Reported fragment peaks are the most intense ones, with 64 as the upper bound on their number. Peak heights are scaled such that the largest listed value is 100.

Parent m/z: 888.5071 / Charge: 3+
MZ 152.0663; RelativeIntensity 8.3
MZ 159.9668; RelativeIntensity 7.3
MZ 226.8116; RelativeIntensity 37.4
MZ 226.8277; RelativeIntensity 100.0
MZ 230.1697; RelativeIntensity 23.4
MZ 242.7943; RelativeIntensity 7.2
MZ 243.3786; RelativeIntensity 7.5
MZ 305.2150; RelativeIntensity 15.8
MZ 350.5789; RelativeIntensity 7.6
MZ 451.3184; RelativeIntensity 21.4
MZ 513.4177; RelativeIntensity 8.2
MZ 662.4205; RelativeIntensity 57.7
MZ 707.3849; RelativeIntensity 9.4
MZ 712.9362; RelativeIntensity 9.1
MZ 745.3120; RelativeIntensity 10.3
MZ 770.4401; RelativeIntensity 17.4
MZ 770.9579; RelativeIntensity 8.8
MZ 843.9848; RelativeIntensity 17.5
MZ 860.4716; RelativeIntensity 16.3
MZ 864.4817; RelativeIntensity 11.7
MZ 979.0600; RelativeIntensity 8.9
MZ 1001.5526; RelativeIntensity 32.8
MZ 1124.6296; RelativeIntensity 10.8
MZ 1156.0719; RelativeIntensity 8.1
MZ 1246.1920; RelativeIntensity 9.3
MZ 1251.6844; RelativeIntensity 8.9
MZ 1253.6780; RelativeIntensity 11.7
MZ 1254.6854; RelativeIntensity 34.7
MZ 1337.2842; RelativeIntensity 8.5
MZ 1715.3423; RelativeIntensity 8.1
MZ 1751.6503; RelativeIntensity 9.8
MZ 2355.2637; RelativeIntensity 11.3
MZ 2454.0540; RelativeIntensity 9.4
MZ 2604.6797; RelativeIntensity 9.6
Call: [TMTpro]-SLSDITK[TMTpro]ADFLSDPNK[TMTpro]
Confidence in the match: probable
Close rivals: none
Modified residues: a TMTpro tag on the N-terminus, a TMTpro tag on K7 and a TMTpro tag on K16; Theoretical neutral mass: 2662.4999 Da; Matched intensity: 36%; Backbone bonds with an ion: 7 of 15; Neutral mass: 2662.499 Da; Order not shown by the fragments: S1-D4, I5-A8, S12-D13, P14-N15
Assigned peaks: 305.22 whole tag | 451.32 y1 | 662.42 y3 | 707.38 b4 | 712.94 b8^2 | 770.44 b9^2 | 843.98 b10^2 | 864.48 y5 | 979.06 y12^2 | 1001.55 b13^2 | 1124.63 y7

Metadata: Digestion protease: trypsin. The spectra were recorded on Orbitrap Fusion Lumos.